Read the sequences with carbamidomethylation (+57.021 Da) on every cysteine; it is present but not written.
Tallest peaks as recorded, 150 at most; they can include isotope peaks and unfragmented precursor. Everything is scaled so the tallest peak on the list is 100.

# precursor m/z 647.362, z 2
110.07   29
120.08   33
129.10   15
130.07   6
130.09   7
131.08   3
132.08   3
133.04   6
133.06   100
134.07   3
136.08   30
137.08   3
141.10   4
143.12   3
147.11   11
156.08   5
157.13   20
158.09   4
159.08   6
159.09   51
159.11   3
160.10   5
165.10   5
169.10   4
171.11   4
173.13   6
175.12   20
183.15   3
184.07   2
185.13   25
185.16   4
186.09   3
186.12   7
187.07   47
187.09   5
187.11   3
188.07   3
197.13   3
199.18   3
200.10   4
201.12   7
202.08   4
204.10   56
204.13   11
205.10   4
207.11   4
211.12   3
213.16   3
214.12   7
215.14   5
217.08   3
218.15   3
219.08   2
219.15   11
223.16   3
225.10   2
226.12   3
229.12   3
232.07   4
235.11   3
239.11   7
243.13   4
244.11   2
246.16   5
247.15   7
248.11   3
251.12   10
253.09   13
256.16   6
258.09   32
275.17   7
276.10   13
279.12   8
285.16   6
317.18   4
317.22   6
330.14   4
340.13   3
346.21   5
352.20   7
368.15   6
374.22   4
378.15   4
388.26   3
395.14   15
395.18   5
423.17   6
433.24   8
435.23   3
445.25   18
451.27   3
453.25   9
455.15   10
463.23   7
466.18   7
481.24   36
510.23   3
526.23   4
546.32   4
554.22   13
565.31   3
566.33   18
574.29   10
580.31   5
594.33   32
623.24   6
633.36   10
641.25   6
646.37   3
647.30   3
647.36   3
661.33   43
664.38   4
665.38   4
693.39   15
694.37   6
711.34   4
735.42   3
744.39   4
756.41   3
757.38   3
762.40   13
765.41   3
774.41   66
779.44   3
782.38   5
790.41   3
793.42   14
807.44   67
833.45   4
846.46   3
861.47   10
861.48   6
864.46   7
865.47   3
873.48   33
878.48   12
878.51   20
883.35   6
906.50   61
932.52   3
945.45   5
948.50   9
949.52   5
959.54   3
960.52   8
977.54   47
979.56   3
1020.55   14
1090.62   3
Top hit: IETHIVNVALAN
Estimated confidence: 99%
Other possibilities: none
Mods: none; Calculated monoisotopic mass: 1292.7089 Da; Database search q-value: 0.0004; Residues whose order the peaks leave open: I1-E2, T3-H4
Fragment annotation: 110.07 (Imm-H), 133.06 (y1+), 134.07 (y1+ M+1), 186.09 (y2-H2O+), 187.07 (y2-NH3+), 188.07 (y2-NH3+ M+1), 204.10 (y2+), 205.10 (y2+ M+1), 215.14 (a2+), 243.13 (b2+), 256.16 (int. ALA), 285.16 (int. NVA), 317.18 (y3+), 352.20 (int. THI), 368.15 (int. ETH), 451.27 (int. THIV), 453.25 (a4+), 463.23 (b4-H2O+), 481.24 (b4+), 566.33 (a5+), 594.33 (b5+), 693.39 (b6+), 779.44 (a7+), 790.41 (b7-NH3+), 807.44 (b7+), 878.51 (a8+), 906.50 (b8+), 959.54 (b9-H2O+), 960.52 (b9-NH3+), 977.54 (b9+), 1090.62 (b10+)

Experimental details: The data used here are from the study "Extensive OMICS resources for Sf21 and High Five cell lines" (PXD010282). Organisms in this study: Spodoptera frugiperda and Trichoplusia ni. Conditions of this sample: strain: Sf21; material: cells; extract: tryptic peptides, high pH reversed-phase prefractionated; method: MaxQuant Andromeda peak list, HCD FTMS. Digested with trypsin. Fragments with a clear isotope pattern were recalculated as singly charged ions.